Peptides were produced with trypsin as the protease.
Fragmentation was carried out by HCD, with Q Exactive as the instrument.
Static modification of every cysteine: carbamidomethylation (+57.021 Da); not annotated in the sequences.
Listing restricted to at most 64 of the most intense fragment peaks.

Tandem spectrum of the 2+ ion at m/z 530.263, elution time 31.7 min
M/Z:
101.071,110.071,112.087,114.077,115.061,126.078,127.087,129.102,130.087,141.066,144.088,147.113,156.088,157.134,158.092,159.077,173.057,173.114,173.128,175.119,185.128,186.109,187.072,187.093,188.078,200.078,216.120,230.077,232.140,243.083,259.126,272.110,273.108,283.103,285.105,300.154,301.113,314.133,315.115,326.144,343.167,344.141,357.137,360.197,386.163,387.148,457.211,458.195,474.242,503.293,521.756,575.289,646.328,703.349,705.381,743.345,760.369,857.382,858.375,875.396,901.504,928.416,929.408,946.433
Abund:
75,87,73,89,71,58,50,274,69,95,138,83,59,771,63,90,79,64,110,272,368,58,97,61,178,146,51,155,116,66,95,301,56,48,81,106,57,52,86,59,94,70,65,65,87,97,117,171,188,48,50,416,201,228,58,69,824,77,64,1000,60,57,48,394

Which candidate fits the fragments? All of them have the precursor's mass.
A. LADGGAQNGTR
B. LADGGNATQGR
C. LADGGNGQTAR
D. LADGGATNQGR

The answer is D.

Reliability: confident
Annotation:
175.12,y1
232.14,y2
360.20,y3
474.24,y4
575.29,y5
646.33,y6
703.35,y7
760.37,y8
875.40,y9
946.43,y10
185.13,b2
300.15,b3
158.09,y1-NH3
457.21,y4-NH3
743.35,y8-NH3
857.38,y9-H2O
858.38,y9-NH3
928.42,y10-H2O
929.41,y10-NH3
157.13,a2
159.08,int AD-CO
173.06,int DG
187.07,int AD
230.08,int DGG
301.11,int ADGG
101.07,imm. Q
112.09,imm. R-NH3